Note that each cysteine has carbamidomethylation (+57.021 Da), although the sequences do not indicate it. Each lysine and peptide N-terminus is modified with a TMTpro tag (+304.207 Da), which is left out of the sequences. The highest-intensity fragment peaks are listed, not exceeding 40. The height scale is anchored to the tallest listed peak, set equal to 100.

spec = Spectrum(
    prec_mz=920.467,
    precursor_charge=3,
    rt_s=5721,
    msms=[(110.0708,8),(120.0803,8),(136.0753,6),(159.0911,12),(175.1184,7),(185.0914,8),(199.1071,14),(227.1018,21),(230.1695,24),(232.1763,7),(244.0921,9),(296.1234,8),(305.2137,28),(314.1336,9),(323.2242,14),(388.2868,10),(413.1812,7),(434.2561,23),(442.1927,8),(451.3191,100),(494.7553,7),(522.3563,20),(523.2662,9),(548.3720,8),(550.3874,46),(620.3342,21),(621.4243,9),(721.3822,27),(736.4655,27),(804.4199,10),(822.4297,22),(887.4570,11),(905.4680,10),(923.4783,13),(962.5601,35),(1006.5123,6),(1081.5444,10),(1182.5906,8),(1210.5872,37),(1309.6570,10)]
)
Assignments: 451.32 y1 | 550.39 y2 | 1210.59 b8 | 962.56 y5 | 305.21 cleaved tag | 736.47 y3 | 721.38 b3 | 434.26 b1 | 822.43 b4 | 227.10 internal PE | 620.33 b2 | 199.11 internal PE-CO | 923.48 b5 | 159.09 W immonium | 804.42 b4-H2O | 1081.54 b7 | 905.47 b5-H2O | 1309.66 b9 | 244.09 internal NE | 1182.59 a8 | 413.18 internal PEW | 1006.51 b6-H2O
Candidate: EWTTTTGEVMNENPEWVK [99%]
Modifications: only the fixed ones
Intensity explained: 73%
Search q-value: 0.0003
Source protein: Soluble calcium-activated nucleotidase 1 (Cant1, Q8VCF1)

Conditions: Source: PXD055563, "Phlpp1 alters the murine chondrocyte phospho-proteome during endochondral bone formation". The sample was sourced from Mus musculus. The proteins were cleaved with trypsin. Which instrument? Orbitrap Fusion Lumos.